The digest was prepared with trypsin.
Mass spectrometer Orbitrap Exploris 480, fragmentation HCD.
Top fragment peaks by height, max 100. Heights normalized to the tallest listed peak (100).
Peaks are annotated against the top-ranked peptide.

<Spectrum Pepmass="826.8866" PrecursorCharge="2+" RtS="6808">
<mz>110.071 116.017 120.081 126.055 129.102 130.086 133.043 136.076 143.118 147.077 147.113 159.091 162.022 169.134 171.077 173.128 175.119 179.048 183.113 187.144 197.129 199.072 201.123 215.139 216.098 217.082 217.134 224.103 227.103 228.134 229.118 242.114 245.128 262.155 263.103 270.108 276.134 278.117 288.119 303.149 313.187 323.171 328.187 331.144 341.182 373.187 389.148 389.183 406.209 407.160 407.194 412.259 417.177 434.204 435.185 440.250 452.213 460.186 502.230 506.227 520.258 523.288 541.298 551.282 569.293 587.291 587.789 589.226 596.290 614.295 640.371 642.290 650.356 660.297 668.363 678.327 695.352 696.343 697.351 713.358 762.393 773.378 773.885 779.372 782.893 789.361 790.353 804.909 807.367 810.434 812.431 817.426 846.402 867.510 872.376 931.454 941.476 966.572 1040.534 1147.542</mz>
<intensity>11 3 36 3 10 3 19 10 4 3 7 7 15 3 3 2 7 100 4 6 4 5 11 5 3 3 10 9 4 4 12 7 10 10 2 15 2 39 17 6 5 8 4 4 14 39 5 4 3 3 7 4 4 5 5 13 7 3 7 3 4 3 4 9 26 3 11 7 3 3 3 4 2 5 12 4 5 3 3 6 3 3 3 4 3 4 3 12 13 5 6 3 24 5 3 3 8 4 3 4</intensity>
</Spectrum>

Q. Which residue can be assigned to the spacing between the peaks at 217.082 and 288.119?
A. The gap amounts to 71.037; the matching residue is alanine (A) at residue mass 71.037.

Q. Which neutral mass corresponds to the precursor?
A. The neutral mass is 1651.759 Da, from (m/z − 1.00728) × 2.

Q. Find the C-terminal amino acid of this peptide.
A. C (cysteine).

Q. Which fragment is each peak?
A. 179.048: y1+ | 278.117: y2+ | 407.160: y3+ | 506.227: y4+ | 846.402: y8+ | 217.082: b2+ | 288.119: b3+ | 435.185: b4+ | 807.367: b7+ | 1147.542: b11+ | 389.148: y3-H2O+ | 587.291: y5-H2O+ | 199.072: b2-H2O+ | 270.108: b3-H2O+ | 417.177: b4-H2O+ | 789.361: b7-H2O+ | 407.194: a4+ | 779.372: a7+ | 224.103: internal-PGS-H2O | 242.114: internal-PGS | 328.187: internal-VVE | 341.182: internal-PGSV | 373.187: internal-PFQ | 440.250: internal-PGSVV | 520.258: internal-FPFQ | 569.293: internal-PGSVVE | 614.295: internal-PFQPGS | 120.081: imm(F) | 133.043: imm(C(cam))

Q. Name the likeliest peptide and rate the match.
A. ESAFPFQPGSVVEVC[Carbamidomethyl], 0.95; alternatively ESAFPQFPGSVVEVC[Carbamidomethyl], 0.05

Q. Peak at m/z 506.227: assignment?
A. It is y4+ at m/z 506.227: the last 4 residues (VEVC), charge 1+.

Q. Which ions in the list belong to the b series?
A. b2, b3, b4, b7 and b11.

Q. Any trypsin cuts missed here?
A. No, none.

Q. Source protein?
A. Galectin-1 (LGALS1, P11116), residues 75 to 89; number of other genes with the same peptide: 2.